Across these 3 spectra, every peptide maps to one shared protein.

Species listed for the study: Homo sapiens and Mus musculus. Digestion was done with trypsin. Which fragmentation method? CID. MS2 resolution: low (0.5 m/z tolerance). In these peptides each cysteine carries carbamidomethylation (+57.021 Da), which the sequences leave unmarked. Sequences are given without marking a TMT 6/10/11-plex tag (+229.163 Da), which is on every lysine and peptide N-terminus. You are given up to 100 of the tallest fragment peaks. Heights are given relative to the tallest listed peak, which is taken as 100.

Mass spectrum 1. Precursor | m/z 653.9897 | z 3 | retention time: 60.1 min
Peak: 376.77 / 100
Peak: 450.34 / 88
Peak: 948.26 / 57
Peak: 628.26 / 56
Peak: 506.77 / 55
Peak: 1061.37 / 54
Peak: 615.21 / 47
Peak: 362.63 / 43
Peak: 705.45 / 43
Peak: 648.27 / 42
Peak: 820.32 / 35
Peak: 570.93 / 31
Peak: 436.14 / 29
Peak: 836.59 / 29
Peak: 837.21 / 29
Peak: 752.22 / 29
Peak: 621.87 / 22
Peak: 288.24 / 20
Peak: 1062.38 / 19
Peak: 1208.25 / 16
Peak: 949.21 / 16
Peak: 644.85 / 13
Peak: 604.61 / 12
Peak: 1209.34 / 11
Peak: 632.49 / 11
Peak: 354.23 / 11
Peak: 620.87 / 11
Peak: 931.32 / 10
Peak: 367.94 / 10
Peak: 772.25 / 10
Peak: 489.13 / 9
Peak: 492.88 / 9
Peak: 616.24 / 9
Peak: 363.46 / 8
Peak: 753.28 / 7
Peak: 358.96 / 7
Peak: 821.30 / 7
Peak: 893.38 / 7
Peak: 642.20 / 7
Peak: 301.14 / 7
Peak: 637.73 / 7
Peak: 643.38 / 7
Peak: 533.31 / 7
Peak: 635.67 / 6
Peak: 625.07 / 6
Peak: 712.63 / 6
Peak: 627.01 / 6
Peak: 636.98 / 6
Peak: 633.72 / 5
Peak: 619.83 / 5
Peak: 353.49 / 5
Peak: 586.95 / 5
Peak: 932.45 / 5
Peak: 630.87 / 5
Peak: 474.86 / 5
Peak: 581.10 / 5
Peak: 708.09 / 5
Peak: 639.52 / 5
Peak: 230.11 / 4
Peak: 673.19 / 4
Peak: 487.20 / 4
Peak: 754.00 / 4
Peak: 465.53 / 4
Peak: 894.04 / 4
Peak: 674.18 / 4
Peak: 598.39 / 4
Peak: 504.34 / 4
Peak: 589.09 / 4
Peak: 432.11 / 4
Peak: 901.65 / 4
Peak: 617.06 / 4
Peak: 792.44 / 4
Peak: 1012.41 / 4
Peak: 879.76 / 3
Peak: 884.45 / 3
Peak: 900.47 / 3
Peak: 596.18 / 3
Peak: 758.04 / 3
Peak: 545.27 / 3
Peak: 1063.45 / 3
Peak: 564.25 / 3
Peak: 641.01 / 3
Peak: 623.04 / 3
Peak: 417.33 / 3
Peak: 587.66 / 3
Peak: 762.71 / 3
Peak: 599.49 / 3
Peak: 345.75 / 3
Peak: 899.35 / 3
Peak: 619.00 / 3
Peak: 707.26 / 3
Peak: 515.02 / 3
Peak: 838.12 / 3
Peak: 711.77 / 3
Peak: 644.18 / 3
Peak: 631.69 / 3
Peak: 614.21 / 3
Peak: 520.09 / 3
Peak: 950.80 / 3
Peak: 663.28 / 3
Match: EQQHFLQDCQELR
Confidence: 99%
Other contenders: none found
Fragment ions:
| m/z | ion |
|---|---|
| 376.77 | b4++ |
| 450.34 | b5++ |
| 948.26 | y7 |
| 628.26 | b8++ |
| 506.77 | b6++ |
| 1061.37 | y8 |
| 615.21 | b3 |
| 705.45 | y5 |
| 648.27 | parent-H2O+++ |
| 820.32 | y6 |
| 570.93 | b7++ |
| 836.59 | b11++ |
| 752.22 | b4 |
| 288.24 | y2 |
| 1062.38 | y8 isotope |
| 1208.25 | y9 |
| 949.21 | y7 isotope |
| 604.61 | y9++ |
| 1209.34 | y9 isotope |
| 931.32 | y7-NH3 |
| 772.25 | b10++ |
| 616.24 | b3 isotope |
| 753.28 | b4 isotope |
| 358.96 | b1 |
| 821.30 | y6 isotope |
| 932.45 | y7-NH3 isotope |
| 487.20 | b2 |
| 1012.41 | b6 |
| 545.27 | y4 |
| 899.35 | b5 |

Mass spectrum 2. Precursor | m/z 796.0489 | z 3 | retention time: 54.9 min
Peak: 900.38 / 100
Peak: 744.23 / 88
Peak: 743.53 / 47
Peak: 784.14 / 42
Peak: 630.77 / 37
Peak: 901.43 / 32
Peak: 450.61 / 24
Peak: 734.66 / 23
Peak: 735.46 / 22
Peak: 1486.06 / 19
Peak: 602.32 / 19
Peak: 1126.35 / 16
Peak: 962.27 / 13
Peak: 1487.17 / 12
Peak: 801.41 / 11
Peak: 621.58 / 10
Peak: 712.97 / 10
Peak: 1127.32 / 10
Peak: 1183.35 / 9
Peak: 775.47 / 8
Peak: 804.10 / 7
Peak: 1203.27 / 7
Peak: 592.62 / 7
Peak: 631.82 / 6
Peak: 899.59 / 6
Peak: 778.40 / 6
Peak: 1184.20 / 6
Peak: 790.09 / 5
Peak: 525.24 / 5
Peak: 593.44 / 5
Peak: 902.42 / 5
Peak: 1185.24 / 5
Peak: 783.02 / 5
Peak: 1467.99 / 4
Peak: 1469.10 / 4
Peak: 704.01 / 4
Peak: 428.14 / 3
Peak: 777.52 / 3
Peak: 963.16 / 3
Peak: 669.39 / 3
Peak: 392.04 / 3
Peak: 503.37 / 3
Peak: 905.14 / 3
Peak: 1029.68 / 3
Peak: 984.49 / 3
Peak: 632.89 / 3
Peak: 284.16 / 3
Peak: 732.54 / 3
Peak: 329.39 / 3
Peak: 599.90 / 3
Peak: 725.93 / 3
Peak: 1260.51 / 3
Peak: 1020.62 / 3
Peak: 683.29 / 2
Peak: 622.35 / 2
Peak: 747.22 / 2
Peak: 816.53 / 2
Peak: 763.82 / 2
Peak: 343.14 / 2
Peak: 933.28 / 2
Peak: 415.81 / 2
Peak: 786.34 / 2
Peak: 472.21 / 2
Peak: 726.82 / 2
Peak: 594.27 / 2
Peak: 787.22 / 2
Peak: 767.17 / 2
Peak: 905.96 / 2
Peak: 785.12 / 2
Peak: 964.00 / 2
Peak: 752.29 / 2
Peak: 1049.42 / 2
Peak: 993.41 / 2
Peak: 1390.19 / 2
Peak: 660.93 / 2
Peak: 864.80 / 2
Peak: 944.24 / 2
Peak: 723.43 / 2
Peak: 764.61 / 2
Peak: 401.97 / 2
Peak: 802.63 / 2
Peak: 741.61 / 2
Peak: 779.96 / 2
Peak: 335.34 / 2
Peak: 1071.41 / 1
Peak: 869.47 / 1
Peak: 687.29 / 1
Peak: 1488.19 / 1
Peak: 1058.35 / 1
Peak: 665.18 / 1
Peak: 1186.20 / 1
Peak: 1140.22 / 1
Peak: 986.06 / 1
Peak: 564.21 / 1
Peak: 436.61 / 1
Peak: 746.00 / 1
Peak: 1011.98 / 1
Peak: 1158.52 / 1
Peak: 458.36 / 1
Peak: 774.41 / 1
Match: LEQSNVPEGPGSGTGDESSGPR
Confidence: 99%
Other contenders: none found
Fragment ions:
| m/z | ion |
|---|---|
| 900.38 | b6 |
| 744.23 | y16++ |
| 784.14 | b5-NH3 or y17-H2O++ |
| 630.77 | y14++ |
| 901.43 | b6 isotope |
| 450.61 | b6++ |
| 734.66 | y16-H2O++ |
| 602.32 | y13++ |
| 1126.35 | b8 |
| 962.27 | y10 |
| 801.41 | b5 |
| 621.58 | y14-H2O++ |
| 712.97 | b12++ |
| 1127.32 | b8 isotope |
| 1183.35 | b9 |
| 804.10 | y8 |
| 1203.27 | y13 |
| 1184.20 | b9 isotope |
| 525.24 | y11++ |
| 963.16 | y10 isotope |
| 905.14 | y9 |
| 1260.51 | y14 |
| 747.22 | y7 |
| 343.14 | b1 |
| 933.28 | b17-H2O++ |
| 472.21 | b2 |
| 905.96 | y9 isotope |

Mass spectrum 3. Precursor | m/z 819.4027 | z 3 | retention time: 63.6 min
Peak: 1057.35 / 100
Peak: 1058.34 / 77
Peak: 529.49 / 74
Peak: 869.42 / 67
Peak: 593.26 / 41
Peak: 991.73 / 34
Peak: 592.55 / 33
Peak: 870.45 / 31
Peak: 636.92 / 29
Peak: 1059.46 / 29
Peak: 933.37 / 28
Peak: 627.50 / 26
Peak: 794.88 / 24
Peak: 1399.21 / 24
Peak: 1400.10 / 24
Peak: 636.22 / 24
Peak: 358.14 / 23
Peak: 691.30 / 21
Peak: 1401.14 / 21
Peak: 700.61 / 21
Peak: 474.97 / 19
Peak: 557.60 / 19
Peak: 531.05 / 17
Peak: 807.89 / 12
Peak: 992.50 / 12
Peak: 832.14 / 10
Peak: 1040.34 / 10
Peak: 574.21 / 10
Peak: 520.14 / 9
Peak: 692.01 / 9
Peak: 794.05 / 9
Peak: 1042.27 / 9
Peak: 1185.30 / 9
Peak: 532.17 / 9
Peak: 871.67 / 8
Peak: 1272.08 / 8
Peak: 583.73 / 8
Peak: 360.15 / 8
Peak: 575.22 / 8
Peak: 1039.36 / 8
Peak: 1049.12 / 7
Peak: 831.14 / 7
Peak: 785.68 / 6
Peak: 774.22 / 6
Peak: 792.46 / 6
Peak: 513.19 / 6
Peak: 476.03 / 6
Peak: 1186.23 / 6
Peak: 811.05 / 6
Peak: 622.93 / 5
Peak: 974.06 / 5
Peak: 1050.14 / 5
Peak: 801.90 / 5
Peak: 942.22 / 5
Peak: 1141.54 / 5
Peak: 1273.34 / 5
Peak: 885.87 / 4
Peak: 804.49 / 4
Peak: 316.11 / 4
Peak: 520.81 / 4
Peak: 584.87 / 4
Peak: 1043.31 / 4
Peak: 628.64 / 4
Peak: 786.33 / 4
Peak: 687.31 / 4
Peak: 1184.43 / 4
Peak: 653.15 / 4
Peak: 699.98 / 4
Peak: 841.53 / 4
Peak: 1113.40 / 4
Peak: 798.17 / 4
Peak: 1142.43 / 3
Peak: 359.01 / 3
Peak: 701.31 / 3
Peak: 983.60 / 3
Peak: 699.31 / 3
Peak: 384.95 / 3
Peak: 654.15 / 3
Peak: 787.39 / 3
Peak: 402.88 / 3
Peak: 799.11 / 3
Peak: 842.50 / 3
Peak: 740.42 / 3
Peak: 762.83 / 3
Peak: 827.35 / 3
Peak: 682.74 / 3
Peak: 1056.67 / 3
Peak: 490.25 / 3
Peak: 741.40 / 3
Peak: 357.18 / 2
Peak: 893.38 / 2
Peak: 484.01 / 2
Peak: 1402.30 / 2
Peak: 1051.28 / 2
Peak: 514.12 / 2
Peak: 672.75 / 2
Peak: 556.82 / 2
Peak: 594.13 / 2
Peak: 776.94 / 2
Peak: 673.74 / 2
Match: QPPTSEPM[+15.9949]ASQPEGSLVDGQR
Confidence: 99%
Other contenders: none found
Fragment ions:
| m/z | ion |
|---|---|
| 1057.35 | y10 |
| 1058.34 | y10 isotope |
| 529.49 | y10++ |
| 869.42 | b6 |
| 593.26 | y11++ |
| 991.73 | b17++ |
| 870.45 | b6 isotope |
| 636.92 | y12++ |
| 794.88 | y15++ |
| 636.22 | b10++ or b4-NH3 |
| 358.14 | b1 |
| 691.30 | b11-H2O++ |
| 700.61 | b11++ |
| 474.97 | y4 |
| 574.21 | y5 |
| 520.14 | y10-H2O++ |
| 1185.30 | y11 |
| 360.15 | y3 |
| 774.22 | y7 |
| 476.03 | y4 isotope |
| 1186.23 | y11 isotope |
| 687.31 | y6 |
| 1184.43 | b9 |
| 653.15 | b4 |
| 1113.40 | b8 |
| 359.01 | b1 isotope |

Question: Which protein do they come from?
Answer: Spectrin beta chain (Sptbn2, Q68FG2, Mus musculus).